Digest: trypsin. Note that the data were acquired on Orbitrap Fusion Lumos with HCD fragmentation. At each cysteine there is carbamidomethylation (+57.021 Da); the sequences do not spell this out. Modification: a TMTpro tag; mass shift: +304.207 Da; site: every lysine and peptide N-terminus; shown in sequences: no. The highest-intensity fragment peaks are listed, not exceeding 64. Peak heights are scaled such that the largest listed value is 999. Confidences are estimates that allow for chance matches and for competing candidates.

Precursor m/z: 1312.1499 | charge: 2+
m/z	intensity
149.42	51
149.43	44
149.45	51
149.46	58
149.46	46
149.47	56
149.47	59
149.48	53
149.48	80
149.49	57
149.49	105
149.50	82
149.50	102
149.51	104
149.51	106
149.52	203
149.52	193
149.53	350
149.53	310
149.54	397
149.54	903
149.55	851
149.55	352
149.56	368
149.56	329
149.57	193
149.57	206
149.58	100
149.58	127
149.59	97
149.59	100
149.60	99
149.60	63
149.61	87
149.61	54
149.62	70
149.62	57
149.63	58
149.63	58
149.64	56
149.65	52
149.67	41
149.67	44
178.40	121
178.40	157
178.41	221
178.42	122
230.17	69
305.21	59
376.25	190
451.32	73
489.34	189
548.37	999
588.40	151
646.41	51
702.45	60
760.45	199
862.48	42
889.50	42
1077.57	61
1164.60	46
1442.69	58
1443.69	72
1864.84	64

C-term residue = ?
Lysine, written K.

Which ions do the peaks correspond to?
- 451.32: y1
- 548.37: y2
- 760.45: y4
- 889.50: y5
- 376.25: b1
- 489.34: b2
- 588.40: b3
- 702.45: b4
- 862.48: b5
- 1077.57: b7
- 1164.60: b8
- 1442.69: b10
- 305.21: cleaved tag
- 1443.69: b10 isotope

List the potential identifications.
1. ALVNCTNSYDYEEPDPK (0.99)

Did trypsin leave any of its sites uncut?
No missed cleavages.

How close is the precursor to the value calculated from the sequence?
Theoretical m/z 1312.1457; mass error +3.2 ppm.